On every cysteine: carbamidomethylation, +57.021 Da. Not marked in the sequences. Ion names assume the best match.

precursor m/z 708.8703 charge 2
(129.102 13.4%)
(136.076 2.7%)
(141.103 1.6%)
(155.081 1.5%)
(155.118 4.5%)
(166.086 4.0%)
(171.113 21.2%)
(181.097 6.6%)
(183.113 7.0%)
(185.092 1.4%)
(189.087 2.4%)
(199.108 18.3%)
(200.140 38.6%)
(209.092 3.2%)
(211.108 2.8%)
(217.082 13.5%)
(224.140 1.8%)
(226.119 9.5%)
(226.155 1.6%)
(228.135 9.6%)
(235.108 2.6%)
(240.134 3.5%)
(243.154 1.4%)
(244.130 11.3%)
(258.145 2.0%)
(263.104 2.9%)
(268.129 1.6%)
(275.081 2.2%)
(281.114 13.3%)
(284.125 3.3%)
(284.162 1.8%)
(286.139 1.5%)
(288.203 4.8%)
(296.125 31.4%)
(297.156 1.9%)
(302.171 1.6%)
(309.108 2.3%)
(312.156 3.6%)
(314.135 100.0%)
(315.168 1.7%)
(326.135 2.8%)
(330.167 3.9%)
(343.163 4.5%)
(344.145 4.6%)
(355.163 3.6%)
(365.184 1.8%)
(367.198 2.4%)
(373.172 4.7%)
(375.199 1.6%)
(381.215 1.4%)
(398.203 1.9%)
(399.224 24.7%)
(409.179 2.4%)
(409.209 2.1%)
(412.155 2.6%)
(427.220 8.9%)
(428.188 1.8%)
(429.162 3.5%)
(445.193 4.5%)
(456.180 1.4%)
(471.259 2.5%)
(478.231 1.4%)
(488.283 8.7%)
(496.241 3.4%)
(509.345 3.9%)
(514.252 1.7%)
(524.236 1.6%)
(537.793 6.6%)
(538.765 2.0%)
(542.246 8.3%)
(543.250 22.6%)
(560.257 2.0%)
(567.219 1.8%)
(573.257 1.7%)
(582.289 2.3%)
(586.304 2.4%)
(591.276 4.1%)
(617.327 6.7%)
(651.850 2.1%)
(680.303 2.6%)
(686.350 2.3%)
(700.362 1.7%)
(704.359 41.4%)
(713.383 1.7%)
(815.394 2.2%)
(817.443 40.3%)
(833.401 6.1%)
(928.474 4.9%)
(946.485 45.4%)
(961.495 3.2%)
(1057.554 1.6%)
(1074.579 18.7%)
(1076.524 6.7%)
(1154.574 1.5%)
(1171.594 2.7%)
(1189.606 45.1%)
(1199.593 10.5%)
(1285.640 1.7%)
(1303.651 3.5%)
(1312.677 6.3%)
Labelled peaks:
y2: 288.203
y4: 488.283
y5: 617.327
y6: 704.359
y7: 817.443
y8: 946.485
y9: 1074.579
y9 2+: 537.793
y10: 1189.606
y11 2+: 651.850
b2: 228.135
b3: 343.163
b4: 471.259
b6: 713.383
b11: 1285.640
y6-H2O: 686.350
y8-H2O: 928.474
y9-NH3: 1057.554
y10-H2O: 1171.594
y10-H2O 2+: 586.304
b2-NH3: 211.108
b3-NH3: 326.135
b5-H2O: 582.289
a2: 200.140
a3: 315.168
prec-NH3 2+: 700.362
int EIS-H2O: 312.156
int EIS: 330.167
int DKE-H2O: 355.163
int DKE: 373.172
What it could be:
1. NIDKEISEAERL (very high, 99%)
Mods: none
Molecular formula: C59H101N17O23
Calculated monoisotopic mass: 1415.7256 Da
Precursor mass error: +0.3 ppm
Share of listed intensity explained: 41%
Bond coverage: 10 of 11
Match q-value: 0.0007
Source protein: AB hydrolase-1 domain-containing protein (CELE_Y73C8B.3, Q9N4E2)

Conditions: Biological source: Caenorhabditis elegans. Experimental condition: strain: syp-4::ha(ie29); gfp::cosa-1(meIs8); genotype: HA-tagged SYP-4, GFP-tagged COSA-1; material: meiotic nuclei from germline; time: young adult (48 hours after L1); medium: peptone-enriched nematode growth medium with E. coli OP50; treatment: bait: anti-HA antibody (SYP-4::HA); extract: anti-HA immunoprecipitation, in-gel digestion. Protein digestion was performed with chymotrypsin.